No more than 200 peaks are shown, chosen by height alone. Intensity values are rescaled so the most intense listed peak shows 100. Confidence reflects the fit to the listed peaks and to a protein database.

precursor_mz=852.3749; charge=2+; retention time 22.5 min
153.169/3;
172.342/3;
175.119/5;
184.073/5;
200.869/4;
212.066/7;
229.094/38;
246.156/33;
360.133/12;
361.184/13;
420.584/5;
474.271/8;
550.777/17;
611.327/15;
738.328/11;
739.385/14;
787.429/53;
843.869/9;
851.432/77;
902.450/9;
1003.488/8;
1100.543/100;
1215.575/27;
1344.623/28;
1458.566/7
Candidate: NNMEDPTYQHIDAR
Confidence in the match: confident
Elemental formula: C70H106N22O26S | Calculated mass: 1702.7369 Da | Error: -1.0 ppm | Matched intensity: 70% | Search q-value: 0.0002 | Observed mass: 1702.735 Da
Peak identities:
* 175.119 = y1
* 212.066 = b2-NH3
* 229.094 = b2
* 246.156 = y2
* 360.133 = b3
* 361.184 = y3
* 474.271 = y4
* 550.777 = y9++
* 611.327 = y5
* 738.328 = y12++
* 739.385 = y6
* 843.869 = precursor-NH3++
* 902.450 = y7
* 1003.488 = y8
* 1100.543 = y9
* 1215.575 = y10
* 1344.623 = y11

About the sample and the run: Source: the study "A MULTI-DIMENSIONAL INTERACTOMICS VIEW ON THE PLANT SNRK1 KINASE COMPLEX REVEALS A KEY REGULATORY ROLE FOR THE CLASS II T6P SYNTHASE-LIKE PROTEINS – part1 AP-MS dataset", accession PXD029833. Sample organism: Arabidopsis thaliana. Protein cleavage by trypsin.